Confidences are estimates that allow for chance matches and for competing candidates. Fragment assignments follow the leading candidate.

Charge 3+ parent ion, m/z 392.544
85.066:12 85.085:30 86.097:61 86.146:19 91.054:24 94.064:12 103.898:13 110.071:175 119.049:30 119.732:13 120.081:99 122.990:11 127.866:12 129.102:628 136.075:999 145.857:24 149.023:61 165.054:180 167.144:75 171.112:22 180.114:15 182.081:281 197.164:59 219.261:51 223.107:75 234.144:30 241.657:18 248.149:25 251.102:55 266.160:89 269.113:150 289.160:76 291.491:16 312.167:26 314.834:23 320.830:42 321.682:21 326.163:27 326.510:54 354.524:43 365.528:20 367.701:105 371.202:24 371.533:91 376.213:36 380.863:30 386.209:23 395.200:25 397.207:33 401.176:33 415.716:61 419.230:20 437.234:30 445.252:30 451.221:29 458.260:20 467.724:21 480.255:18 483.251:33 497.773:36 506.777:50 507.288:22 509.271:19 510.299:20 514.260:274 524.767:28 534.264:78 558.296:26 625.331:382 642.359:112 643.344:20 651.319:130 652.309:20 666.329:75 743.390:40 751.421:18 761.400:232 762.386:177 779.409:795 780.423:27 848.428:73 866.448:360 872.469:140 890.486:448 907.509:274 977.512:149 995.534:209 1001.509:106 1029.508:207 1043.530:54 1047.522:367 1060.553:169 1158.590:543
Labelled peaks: {"y1": 182.081, "y2": 269.113, "y3": 397.207, "y4": 534.264, "y7(2+)": 467.724, "y8": 1047.522, "b5": 642.359, "b5(2+)": 321.682, "b6": 779.409, "b7": 907.509, "b8(2+)": 497.773, "y2-H2O": 251.102, "y8-H2O": 1029.508, "b4-NH3": 510.299, "b5-NH3": 625.331, "b6-H2O": 761.400, "b6-NH3": 762.386, "b7-NH3": 890.486, "b7-H2O(2+)": 445.252, "b8-NH3": 977.512, "a6": 751.421, "int. HK": 266.160, "int. RED": 401.176, "int. IRED": 514.260, "imm. L/I": 86.097, "imm. H": 110.071, "imm. Y": 136.075}
Putative IDs: {"KIREDHKSY": "99%"}
Bond coverage: 6 of 8
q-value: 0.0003
Species: Homo sapiens
Stretches of unproven order: R3-D5

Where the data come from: Sample: Homo sapiens. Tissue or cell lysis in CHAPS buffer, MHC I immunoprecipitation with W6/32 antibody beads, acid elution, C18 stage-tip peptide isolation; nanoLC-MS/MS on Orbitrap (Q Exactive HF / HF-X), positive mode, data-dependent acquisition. Recorded for this sample: extract: MHC class I immunoprecipitated peptides. Sample preparation did not include digestion with a protease.